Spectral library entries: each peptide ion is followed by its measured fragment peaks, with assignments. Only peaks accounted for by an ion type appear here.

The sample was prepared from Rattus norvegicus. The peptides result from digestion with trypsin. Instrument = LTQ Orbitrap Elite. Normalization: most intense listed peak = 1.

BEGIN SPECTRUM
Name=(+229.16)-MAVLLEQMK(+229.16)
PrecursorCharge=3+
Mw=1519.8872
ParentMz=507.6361
m/z & Abundance & label \\
101.071 & 0.12 & Q immonium \\
102.055 & 0.40 & E immonium \\
230.170 & 0.65 & whole tag \\
361.211 & 0.11 & b1 \\
376.275 & 1.00 & y1 \\
430.251 & 0.20 & y5-H2O++ \\
432.247 & 0.31 & b2 \\
503.324 & 0.18 & a3 \\
531.317 & 0.84 & b3 \\
616.409 & 0.16 & a4 \\
618.347 & 0.25 & y3-NH3 \\
635.377 & 0.22 & y3 \\
644.400 & 0.93 & b4 \\
END SPECTRUM
Probability correct: 0.99

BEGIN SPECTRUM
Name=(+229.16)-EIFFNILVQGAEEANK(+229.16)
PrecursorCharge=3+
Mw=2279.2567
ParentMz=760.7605
m/z & Abundance & label \\
120.081 & 0.39 & F immonium \\
230.171 & 0.51 & whole tag \\
376.278 & 0.26 & y1 \\
490.322 & 0.44 & y2 \\
561.363 & 0.35 & y3 \\
690.403 & 0.36 & y4 \\
766.445 & 0.34 & b4 \\
880.492 & 1.00 & b5 \\
947.515 & 0.57 & y7 \\
993.564 & 0.73 & b6 \\
1075.581 & 0.30 & y8 \\
END SPECTRUM
Probability correct: 0.99

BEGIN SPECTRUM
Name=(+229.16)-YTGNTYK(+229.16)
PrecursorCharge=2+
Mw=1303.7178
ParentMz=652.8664
m/z & Abundance & label \\
230.170 & 1.00 & whole tag \\
365.239 & 0.16 & a1 \\
376.275 & 0.24 & y1 \\
393.234 & 0.23 & b1 \\
494.282 & 0.07 & b2 \\
539.338 & 0.13 & y2 \\
640.387 & 0.09 & y3 \\
644.355 & 0.10 & precursor-NH3++ \\
665.347 & 0.11 & b4 \\
766.393 & 0.11 & b5 \\
811.450 & 0.13 & y5 \\
912.501 & 0.23 & y6 \\
929.459 & 0.08 & b6 \\
END SPECTRUM
Probability correct: 0.99

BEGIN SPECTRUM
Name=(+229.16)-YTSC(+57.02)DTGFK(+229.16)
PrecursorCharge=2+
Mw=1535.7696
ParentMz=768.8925
m/z & Abundance & label \\
230.170 & 1.00 & whole tag \\
365.239 & 0.16 & a1 \\
376.276 & 0.34 & y1 \\
393.234 & 0.29 & b1 \\
494.282 & 0.14 & b2 \\
523.348 & 0.06 & y2 \\
580.365 & 0.12 & y3 \\
581.317 & 0.04 & b3 \\
681.414 & 0.24 & y4 \\
759.884 & 0.09 & precursor-H2O++ \\
856.371 & 0.28 & b5 \\
1043.503 & 0.14 & y7 \\
1144.551 & 0.14 & y8 \\
END SPECTRUM
Probability correct: 0.99